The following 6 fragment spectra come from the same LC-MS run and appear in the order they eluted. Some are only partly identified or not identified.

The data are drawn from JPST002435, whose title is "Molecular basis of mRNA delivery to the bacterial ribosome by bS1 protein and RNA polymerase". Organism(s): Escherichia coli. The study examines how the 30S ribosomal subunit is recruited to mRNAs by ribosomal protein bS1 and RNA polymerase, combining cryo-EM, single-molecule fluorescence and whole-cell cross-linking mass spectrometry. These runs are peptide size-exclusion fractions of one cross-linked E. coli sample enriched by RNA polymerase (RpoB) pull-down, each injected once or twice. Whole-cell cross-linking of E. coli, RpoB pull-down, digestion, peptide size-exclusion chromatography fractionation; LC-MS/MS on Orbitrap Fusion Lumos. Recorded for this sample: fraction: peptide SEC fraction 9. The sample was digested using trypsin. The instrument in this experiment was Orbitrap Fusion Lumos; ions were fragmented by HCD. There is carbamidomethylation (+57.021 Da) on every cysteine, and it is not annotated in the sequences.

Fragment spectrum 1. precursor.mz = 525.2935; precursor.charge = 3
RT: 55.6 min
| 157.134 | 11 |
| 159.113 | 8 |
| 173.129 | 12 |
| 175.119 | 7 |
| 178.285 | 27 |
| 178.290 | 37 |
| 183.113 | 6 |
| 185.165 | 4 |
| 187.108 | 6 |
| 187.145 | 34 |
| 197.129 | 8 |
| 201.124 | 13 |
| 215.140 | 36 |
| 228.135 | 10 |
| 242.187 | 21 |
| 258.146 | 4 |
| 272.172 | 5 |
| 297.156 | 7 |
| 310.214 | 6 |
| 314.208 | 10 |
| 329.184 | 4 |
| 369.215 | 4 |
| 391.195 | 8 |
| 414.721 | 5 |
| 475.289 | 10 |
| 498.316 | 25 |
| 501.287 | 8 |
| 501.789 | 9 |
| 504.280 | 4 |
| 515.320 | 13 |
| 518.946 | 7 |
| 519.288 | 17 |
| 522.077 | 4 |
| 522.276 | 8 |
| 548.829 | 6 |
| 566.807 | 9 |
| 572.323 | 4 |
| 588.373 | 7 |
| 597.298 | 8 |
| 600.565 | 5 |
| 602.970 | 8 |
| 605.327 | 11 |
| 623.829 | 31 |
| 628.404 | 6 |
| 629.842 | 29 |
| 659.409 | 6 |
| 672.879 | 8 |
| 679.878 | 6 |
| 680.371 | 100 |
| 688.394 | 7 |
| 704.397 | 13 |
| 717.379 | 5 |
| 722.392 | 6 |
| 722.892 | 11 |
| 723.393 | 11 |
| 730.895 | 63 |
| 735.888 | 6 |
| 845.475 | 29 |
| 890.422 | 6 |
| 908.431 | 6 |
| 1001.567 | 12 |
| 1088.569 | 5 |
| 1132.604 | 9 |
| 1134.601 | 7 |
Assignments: no assignments
Shortlist: no confident match

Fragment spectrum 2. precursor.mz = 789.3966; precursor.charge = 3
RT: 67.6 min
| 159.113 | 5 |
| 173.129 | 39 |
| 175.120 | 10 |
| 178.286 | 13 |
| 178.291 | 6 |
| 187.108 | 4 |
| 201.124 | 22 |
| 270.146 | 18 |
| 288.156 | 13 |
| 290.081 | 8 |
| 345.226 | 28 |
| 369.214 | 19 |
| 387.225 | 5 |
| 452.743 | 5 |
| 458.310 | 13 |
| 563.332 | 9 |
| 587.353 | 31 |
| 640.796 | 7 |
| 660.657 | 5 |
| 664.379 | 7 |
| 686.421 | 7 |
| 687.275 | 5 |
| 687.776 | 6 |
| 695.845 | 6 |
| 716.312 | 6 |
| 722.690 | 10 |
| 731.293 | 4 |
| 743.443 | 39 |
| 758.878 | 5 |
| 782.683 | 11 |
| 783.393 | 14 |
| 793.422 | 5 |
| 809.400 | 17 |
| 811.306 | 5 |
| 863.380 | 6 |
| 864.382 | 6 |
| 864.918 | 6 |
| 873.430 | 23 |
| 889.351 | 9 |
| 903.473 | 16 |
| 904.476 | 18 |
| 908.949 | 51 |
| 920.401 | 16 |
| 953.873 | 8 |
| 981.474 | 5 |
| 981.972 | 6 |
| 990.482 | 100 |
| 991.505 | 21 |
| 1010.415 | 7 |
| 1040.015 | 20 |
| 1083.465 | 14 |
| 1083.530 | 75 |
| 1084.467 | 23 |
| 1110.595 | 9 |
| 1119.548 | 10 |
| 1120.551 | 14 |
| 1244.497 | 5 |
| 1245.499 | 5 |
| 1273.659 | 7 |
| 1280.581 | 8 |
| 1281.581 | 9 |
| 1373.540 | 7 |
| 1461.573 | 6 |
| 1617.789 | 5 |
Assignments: 159.113 (SV-CO internal); 173.129 (a2); 187.108 (SV internal); 201.124 (b2); 270.146 (b3-H2O); 288.156 (b3); 369.214 (b4-H2O); 387.225 (b4); 563.332 (y4); 664.379 (y5); 722.690 (y18(3+)); 758.878 (y12(2+)); 783.393 (precursor-H2O(3+)); 793.422 (y6); 809.400 (y13(2+)); 864.918 (y14-NH3(2+)); 873.430 (y14(2+)); 908.949 (y15(2+)); 981.474 (y16-H2O(2+)); 981.972 (y16-NH3(2+)); 990.482 (y16(2+)); 1040.015 (y17(2+)); 1083.530 (y18(2+)); 1110.595 (y9); 1273.659 (y10); 1617.789 (y13)
Shortlist:
* SLSVYAQTNEYGFLETPYRK (99%)
Monoisotopic mass: 2365.1590 Da; Share of listed intensity explained: 54%; Bond coverage: 12 of 19; From protein: DNA-directed RNA polymerase subunit beta (rpoB, P0A8V4); Protein positions: 574-593; Protein's organism: Escherichia coli; Order taken from the database: S1-L2, N9-E10, G12-L14, P17-K20

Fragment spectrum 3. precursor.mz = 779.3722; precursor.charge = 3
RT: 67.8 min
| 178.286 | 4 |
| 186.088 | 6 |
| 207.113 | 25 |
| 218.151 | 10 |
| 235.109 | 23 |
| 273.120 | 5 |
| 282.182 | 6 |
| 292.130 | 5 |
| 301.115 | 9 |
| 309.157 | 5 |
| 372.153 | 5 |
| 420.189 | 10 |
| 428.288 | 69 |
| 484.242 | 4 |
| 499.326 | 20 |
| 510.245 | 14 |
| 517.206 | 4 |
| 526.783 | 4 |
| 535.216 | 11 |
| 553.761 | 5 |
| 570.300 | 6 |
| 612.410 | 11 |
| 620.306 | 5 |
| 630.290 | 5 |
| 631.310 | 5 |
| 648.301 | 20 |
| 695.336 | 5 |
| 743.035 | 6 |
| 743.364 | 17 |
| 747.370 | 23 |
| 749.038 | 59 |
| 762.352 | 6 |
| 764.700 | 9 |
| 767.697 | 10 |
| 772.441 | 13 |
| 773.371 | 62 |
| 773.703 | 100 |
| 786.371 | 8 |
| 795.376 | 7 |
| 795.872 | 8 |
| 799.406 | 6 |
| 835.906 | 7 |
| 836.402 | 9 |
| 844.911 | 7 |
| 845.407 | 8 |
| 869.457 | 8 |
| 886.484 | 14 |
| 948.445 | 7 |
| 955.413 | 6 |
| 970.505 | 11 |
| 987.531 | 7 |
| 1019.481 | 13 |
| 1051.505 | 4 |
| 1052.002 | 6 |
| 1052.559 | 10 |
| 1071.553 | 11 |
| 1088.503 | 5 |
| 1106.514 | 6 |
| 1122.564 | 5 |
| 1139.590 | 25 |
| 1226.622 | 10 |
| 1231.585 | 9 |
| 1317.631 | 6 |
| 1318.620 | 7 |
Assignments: 186.088 (GQ internal); 207.113 (a2); 218.151 (y2); 235.109 (b2); 273.120 (SNA internal); 282.182 (LAP internal); 292.130 (b3); 301.115 (GQD internal); 372.153 (AGQD internal); 420.189 (b4); 428.288 (y4); 499.326 (y5); 517.206 (b5-H2O); 526.783 (y10-H2O(2+)); 535.216 (b5); 612.410 (y6); 620.306 (a6); 630.290 (b6-H2O); 648.301 (b6); 747.370 (b7); 772.441 (y7); 773.371 (precursor-H2O(3+)); 773.703 (precursor-NH3(3+)); 786.371 (y15-H2O(2+)); 795.376 (y15(2+)); 795.872 (y15(2+)+i); 835.906 (y16-H2O(2+)); 836.402 (y16-NH3(2+)); 844.911 (y16(2+)); 845.407 (y16(2+)+i); 869.457 (y8-NH3); 886.484 (y8); 948.445 (b9); 970.505 (y9-NH3); 987.531 (y9); 1019.481 (b10); 1051.505 (y20(2+)); 1052.002 (y20(2+)+i); 1052.559 (y10-H2O); 1088.503 (b11-H2O); 1106.514 (b11); 1317.631 (y12)
Shortlist:
* YAGQDIVSNASCT(-h2o)TNCLAPLAK (85%)
* another sequence or form (15%)
Monoisotopic mass: 2335.0937 Da; Share of listed intensity explained: 72%; Bond coverage: 16 of 21; From protein: Glyceraldehyde-3-phosphate dehydrogenase A (gapA, P0A9B4); Protein positions: 139-160; Protein's organism: Escherichia coli; Order taken from the database: Y1-A2, S8-N9, C12-T13, P19-L20, A21-K22

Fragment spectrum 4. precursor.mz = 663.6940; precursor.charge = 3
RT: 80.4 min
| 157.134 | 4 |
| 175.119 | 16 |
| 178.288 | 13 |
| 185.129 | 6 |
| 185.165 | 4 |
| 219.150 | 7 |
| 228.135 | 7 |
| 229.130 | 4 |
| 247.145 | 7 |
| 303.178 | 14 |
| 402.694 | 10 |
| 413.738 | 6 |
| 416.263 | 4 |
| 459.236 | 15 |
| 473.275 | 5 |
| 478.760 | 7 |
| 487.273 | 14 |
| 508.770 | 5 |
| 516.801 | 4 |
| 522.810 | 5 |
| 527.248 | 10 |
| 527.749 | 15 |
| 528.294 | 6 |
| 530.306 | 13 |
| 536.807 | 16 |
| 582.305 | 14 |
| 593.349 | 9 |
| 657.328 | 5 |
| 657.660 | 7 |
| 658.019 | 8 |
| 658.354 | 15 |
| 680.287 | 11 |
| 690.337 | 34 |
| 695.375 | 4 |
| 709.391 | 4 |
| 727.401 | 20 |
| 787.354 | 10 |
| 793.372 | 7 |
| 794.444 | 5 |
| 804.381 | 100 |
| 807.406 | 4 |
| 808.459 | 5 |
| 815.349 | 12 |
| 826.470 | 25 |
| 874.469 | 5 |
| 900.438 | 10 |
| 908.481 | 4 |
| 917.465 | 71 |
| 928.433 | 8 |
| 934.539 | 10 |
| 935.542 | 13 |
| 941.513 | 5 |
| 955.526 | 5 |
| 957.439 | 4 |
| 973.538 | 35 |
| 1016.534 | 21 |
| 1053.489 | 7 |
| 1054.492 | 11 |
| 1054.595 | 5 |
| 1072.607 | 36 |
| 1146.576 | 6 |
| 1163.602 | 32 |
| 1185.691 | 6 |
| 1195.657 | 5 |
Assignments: 175.119 (y1); 219.150 (VF-CO internal); 228.135 (NL internal); 247.145 (VF internal); 303.178 (y2); 402.694 (y6(2+)); 413.738 (b7(2+)); 416.263 (y3); 459.236 (y7(2+)); 478.760 (b8-NH3(2+)); 487.273 (b8(2+)); 508.770 (y8(2+)); 528.294 (b9-NH3(2+)); 530.306 (y4); 536.807 (b9(2+)); 582.305 (y9(2+)); 593.349 (b10(2+)); 658.019 (precursor-NH3(3+)); 658.354 (precursor-NH3(3+)+i); 690.337 (y5); 709.391 (b6-H2O); 727.401 (b6); 787.354 (y6-NH3); 804.381 (y6); 808.459 (b7-H2O); 826.470 (b7); 900.438 (y7-NH3); 917.465 (y7); 955.526 (b8-H2O); 973.538 (b8); 1016.534 (y8); 1054.595 (b9-H2O); 1072.607 (b9); 1146.576 (y9-NH3); 1163.602 (y9); 1185.691 (b10)
Shortlist:
* E(me)KLDNLVFVINCNLQR (55%)
* EKLD(me)NLVFVINCNLQR (20%)
* EK(me)LDNLVFVINCNLQR (10%)
* another sequence or form (15%)
These differ only in where the modification sits.
From protein: Pyruvate dehydrogenase E1 component (aceE, P0AFG9); Protein positions: 249-264; Protein's organism: Escherichia coli

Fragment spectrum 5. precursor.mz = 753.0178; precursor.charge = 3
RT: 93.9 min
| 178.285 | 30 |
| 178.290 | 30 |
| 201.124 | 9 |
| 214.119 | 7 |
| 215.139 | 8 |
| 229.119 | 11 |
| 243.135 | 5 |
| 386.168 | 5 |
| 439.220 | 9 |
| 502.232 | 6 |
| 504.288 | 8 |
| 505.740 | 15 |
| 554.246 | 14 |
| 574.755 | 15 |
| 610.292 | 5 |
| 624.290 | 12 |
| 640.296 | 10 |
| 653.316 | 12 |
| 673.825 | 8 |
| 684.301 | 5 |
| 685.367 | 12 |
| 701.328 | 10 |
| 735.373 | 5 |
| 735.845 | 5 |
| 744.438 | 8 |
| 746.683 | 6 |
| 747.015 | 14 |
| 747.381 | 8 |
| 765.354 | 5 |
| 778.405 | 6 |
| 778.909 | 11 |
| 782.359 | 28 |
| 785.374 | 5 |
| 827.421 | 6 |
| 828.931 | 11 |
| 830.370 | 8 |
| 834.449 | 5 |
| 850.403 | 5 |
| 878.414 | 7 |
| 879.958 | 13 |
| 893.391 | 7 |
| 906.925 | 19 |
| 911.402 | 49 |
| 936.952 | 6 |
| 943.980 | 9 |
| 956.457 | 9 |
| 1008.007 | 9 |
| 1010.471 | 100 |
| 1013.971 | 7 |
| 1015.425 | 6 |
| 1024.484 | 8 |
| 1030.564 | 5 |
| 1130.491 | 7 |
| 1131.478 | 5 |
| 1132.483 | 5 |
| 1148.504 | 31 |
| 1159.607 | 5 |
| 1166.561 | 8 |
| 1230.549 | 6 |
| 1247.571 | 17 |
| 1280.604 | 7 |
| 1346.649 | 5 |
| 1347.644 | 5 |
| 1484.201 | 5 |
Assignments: no assignments
Shortlist: no reliable match

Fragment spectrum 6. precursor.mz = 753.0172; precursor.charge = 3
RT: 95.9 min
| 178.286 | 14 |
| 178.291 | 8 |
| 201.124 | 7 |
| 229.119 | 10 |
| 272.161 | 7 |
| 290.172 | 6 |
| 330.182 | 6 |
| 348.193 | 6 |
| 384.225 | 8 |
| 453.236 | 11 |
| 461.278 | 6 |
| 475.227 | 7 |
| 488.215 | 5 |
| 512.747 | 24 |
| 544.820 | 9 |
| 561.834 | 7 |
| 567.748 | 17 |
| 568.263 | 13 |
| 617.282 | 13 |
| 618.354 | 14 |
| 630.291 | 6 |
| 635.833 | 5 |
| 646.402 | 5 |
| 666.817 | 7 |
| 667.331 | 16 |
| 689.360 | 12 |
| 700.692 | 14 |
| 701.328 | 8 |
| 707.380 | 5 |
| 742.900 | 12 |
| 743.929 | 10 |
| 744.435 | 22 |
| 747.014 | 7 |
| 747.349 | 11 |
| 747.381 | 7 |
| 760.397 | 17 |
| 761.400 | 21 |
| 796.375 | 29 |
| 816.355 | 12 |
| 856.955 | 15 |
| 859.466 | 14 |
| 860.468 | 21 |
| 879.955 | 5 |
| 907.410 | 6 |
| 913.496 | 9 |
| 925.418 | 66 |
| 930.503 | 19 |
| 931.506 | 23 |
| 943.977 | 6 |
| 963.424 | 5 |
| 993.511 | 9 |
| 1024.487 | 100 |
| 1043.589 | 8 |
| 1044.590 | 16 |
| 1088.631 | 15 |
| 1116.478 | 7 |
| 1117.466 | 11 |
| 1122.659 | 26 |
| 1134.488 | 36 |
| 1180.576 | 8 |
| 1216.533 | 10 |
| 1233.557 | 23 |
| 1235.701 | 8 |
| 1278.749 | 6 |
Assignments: 201.124 (VE-CO internal); 229.119 (VE internal); 272.161 (y2-H2O); 290.172 (y2); 453.236 (y3); 512.747 (y8(2+)); 568.263 (y4); 630.291 (b6); 667.331 (y5); 701.328 (b7); 747.014 (precursor-H2O(3+)); 747.349 (precursor-NH3(3+)); 796.375 (y6); 816.355 (b8); 907.410 (y7-H2O); 925.418 (y7); 963.424 (b9); 1024.487 (y8); 1116.478 (b11-H2O); 1117.466 (b11-NH3); 1134.488 (b11); 1180.576 (y10); 1216.533 (b12-NH3); 1233.557 (b12)
Shortlist:
* VNDGPFADFNGVVEEVDYE(me)K (90%)
Monoisotopic mass: 2256.0223 Da; Share of listed intensity explained: 49%; Bond coverage: 13 of 19; From protein: Transcription termination/antitermination protein NusG (nusG, P0AFG1); Protein positions: 136-155; Protein's organism: Escherichia coli; Order taken from the database: V1-F6, E19-K20